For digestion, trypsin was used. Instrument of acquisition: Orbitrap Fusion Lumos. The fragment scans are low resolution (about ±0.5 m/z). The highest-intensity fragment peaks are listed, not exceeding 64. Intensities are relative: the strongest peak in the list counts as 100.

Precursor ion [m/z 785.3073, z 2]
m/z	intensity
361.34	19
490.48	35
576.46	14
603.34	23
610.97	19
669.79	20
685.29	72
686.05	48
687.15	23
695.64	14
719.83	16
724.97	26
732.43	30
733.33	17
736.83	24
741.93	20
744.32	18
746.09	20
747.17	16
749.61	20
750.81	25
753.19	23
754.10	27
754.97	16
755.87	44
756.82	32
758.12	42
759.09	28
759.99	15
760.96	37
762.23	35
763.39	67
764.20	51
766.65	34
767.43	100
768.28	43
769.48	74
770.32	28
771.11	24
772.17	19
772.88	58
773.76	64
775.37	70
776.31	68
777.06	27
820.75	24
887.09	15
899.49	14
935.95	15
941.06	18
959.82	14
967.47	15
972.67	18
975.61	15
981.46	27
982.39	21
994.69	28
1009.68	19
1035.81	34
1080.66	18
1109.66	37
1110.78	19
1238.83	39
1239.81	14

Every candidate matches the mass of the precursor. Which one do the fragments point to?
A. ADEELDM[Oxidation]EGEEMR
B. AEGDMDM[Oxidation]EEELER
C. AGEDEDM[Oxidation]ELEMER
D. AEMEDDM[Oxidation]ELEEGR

(D)
How many b and y ions match? 3 for A, 3 for B, 2 for C and 12 for D.

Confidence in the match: firm, 99%
Annotation: 361.34 y3+, 490.48 y4+, 576.46 b5+, 603.34 y5+, 732.43 y6+, 733.33 y6+ isotope, 967.47 b8+, 994.69 y8+, 1080.66 b9+, 1109.66 y9+, 1110.78 y9+ isotope, 1238.83 y10+, 1239.81 y10+ isotope